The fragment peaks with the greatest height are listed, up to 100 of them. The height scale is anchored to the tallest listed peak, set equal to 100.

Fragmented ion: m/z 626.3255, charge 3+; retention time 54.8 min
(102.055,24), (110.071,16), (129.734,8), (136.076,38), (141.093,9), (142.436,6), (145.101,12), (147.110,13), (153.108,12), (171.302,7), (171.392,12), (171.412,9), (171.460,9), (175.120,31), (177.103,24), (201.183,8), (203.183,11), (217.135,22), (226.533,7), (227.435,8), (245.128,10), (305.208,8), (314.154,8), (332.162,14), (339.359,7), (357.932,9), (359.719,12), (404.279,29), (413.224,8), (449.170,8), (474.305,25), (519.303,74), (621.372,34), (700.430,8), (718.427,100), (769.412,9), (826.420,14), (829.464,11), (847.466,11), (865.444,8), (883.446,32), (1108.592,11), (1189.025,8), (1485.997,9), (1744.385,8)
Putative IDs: {"[+304.2054]-VDYSGGFEPFSVLR": 0.99}
Calculated monoisotopic mass: 1875.9674 Da
Explained intensity: 66%
Backbone bonds with an ion: 10 of 13
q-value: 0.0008
Observed mass: 1875.955 Da
Ions assigned: 718.43 [y6]; 519.30 [b2]; 136.08 [immonium Y]; 621.37 [y5]; 883.45 [b6]; 175.12 [y1]; 404.28 [b1]; 474.31 [y4]; 102.06 [immonium E]; 217.14 [int(PF-28)]; 826.42 [b5]; 332.16 [int(PFS)]; 359.72 [y6^2+]; 1108.59 [y10]; 847.47 [y7]; 829.46 [y7-18]; 245.13 [int(PF)]; 769.41 [b4]; 865.44 [b6-18]

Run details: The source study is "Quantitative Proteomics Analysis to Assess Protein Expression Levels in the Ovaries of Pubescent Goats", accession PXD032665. The analysed material came from Capra hircus. Conditions of this sample: strain: Anhui white goat; material: ovary; itraq mix: prepubertal and pubertal ovaries. Proteins were proteolysed with trypsin. Instrument: Q Exactive HF.